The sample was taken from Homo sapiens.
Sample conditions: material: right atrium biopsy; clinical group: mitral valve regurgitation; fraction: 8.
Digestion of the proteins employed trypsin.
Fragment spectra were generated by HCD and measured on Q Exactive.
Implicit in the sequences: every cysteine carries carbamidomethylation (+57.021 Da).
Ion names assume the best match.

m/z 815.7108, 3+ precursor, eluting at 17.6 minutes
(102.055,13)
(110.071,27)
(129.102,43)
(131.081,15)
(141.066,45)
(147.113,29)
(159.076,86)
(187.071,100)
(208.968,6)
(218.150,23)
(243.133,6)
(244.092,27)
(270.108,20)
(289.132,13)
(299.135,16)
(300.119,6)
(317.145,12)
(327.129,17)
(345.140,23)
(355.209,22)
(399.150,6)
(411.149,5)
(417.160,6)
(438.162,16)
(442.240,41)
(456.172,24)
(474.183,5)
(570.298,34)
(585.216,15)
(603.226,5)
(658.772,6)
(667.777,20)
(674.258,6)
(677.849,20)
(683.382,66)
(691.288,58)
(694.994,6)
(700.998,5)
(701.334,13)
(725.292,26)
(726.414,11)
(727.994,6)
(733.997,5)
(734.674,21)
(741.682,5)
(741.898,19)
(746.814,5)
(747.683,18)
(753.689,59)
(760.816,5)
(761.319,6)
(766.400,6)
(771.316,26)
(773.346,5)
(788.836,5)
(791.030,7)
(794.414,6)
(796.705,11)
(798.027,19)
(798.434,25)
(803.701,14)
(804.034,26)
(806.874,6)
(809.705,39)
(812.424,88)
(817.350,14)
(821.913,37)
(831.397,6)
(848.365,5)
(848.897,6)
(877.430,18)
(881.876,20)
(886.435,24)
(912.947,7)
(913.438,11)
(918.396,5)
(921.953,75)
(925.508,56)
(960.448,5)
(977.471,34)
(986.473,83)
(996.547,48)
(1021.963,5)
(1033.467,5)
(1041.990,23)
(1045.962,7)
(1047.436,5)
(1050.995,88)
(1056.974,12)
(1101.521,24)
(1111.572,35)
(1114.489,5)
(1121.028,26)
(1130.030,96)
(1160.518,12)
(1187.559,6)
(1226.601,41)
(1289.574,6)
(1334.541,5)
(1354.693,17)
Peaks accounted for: 147.113 is y1 +K, 218.150 is y2 +A, 355.209 is y3 +H, 442.240 is y4 +S, 570.298 is y5 +Q, 683.382 is y6 +L, 812.424 is y7 +E, 925.508 is y8 +L, 996.547 is y9 +A, 1111.572 is y10 +D, 1226.601 is y11 +D, 1354.693 is y12 +K, 677.849 is y12++, 741.898 is y13++ +K, 821.913 is y14++ +C, 886.435 is y15++ +E, 921.953 is y16++ +A, 986.473 is y17++ +E, 1050.995 is y18++ +E, 1101.521 is y19++ +T, 1130.030 is y20++ +G, 753.689 is y20+++, 796.705 is y21+++ +E, 187.071 is b2 +GE, 244.092 is b3 +G, 345.140 is b4 +T, 474.183 is b5 +E, 603.226 is b6 +E, 674.258 is b7 +A, 1334.541 is b12, 667.777 is b12++, 725.292 is b13++ +D, 760.816 is b14++ +A, 817.350 is b15++ +L, 881.876 is b16++ +E, 1045.962 is b19++ +LQS, 1114.489 is b20++ +H, 129.102 is y1-H2O, 794.414 is y7-H2O, 877.430 is y15-H2O++, 912.947 is y16-H2O++, 913.438 is y16-NH3++, 977.471 is y17-H2O++, 1041.990 is y18-H2O++, 1121.028 is y20-H2O++, 327.129 is b4-H2O, 456.172 is b5-H2O, 585.216 is b6-H2O, 658.772 is b12-H2O++, 159.076 is a2, 317.145 is a4, 809.705 is prec-H2O+++, 243.133 is internal LE, 289.132 is internal CK, 417.160 is internal EGTE, 102.055 is E immonium, 110.071 is H immonium, 761.319 is b14++ M+1
Candidate sequences:
* GEGTEEAECKKDDALELQSHAK | 99%
Formula: C99H161N29O41S
Intensity explained: 78%
Bond coverage: 21 of 21
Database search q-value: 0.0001
Stretches of unproven order: none